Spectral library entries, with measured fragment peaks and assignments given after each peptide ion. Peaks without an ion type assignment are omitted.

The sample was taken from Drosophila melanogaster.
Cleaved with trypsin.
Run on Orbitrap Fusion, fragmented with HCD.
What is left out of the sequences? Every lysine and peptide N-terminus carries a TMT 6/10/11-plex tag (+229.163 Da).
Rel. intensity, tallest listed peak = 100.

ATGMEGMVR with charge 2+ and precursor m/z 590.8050
158.093 13 y1-17
175.119 70 y1
189.069 4 int(GM)
230.170 76 tag ion
257.161 21 y2-17
273.212 21 a1
274.187 6 y2
301.207 29 b1
318.112 7 int(GME)
374.260 5 a2
388.201 4 y3-17
402.255 13 b2
445.222 4 y4-17
459.276 22 b3
462.249 48 y4
574.265 3 y5-17
581.799 8 prec-18(2+)
691.365 11 a5
719.360 29 b5
722.333 5 y6
748.386 3 a6
758.372 3 b6-18
776.381 100 b6
779.354 16 y7
879.427 26 a7
880.398 27 y8
889.411 3 b7-18
907.422 50 b7
978.499 3 a8
1006.496 3 b8
Reliability: near certain

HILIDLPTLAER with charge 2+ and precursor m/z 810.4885
158.092 4 y1-17
171.112 3 int(PT-28)
175.118 28 y1
181.097 3 int(PT-18)
183.149 3 int(LP-28)
199.107 4 int(PT)
211.143 3 int(LP)
230.170 100 tag ion
312.191 3 int(LPT)
339.233 19 a1
342.202 5 int(LID)
367.228 57 b1
452.317 6 a2
467.797 3 b6(2+)
480.312 38 b2
593.396 21 b3
669.353 6 y6-17
686.381 18 y6
706.479 7 b4
781.454 4 y7-18
782.436 4 y7-17
799.465 76 y7
821.506 33 b5
914.493 13 y8
934.589 13 b6
1027.575 15 y9
1140.659 28 y10
1253.743 22 y11
Reliability: near certain